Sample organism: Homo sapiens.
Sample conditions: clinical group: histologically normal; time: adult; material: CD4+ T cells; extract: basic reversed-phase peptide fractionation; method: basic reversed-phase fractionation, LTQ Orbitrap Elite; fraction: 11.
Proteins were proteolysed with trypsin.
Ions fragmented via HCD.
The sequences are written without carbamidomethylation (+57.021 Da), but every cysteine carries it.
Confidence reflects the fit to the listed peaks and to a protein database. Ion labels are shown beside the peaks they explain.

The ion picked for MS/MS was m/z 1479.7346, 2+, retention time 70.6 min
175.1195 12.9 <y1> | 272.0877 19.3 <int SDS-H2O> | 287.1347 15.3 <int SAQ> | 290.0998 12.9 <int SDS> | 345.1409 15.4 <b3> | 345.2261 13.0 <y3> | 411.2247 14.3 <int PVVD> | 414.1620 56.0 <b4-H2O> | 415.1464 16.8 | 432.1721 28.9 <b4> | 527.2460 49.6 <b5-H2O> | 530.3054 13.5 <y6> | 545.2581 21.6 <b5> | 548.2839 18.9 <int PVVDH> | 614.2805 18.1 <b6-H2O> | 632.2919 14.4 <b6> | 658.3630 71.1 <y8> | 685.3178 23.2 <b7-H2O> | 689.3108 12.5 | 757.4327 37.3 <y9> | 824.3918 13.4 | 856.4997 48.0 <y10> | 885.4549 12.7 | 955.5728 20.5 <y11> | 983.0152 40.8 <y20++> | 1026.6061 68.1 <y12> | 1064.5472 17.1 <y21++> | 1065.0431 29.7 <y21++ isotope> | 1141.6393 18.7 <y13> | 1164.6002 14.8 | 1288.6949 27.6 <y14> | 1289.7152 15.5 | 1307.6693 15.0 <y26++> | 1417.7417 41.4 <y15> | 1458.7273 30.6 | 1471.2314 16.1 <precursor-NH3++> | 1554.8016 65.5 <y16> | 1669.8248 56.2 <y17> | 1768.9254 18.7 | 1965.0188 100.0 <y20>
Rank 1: [Carbamyl]-VSDSISAQYPVVDHEFDAVVVGAGGAGLR
Assignment confidence: very high, 99%
Could also be: none close
Modifications: carbamylation on the N-terminus
From protein: Succinate dehydrogenase [ubiquinone] flavoprotein subunit, mitochondrial (SDHA, P31040)
Organism: Homo sapiens